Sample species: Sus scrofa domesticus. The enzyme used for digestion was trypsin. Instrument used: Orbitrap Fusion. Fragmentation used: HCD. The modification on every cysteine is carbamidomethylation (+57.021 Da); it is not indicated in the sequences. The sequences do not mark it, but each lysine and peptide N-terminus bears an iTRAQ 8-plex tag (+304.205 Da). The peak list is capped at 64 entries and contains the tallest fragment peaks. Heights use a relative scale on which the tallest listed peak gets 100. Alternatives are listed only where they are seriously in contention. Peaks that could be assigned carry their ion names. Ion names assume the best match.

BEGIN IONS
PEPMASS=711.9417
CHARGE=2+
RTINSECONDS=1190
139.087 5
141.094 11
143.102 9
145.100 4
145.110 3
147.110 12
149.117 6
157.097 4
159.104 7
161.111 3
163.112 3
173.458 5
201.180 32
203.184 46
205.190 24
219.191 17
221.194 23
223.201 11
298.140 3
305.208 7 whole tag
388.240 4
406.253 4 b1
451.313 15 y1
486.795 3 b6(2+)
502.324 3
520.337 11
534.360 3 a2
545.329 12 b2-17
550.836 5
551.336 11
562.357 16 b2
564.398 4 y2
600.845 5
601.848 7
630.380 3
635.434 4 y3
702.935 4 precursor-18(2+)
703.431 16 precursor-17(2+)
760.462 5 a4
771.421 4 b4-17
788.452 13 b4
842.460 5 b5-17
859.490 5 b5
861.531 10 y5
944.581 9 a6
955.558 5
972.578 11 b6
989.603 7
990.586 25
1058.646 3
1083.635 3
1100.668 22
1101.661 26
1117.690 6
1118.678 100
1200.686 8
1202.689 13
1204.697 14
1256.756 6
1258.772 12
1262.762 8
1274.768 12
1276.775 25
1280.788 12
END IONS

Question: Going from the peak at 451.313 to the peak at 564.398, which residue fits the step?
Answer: Gap of 113.085 observed, consistent with residue mass 113.084 for leucine or isoleucine (L/I).

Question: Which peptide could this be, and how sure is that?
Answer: TRPEALK
Confidence in the match: 0.95

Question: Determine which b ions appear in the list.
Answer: b1, b2, b4, b5 and b6.

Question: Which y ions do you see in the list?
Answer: y1, y2, y3 and y5.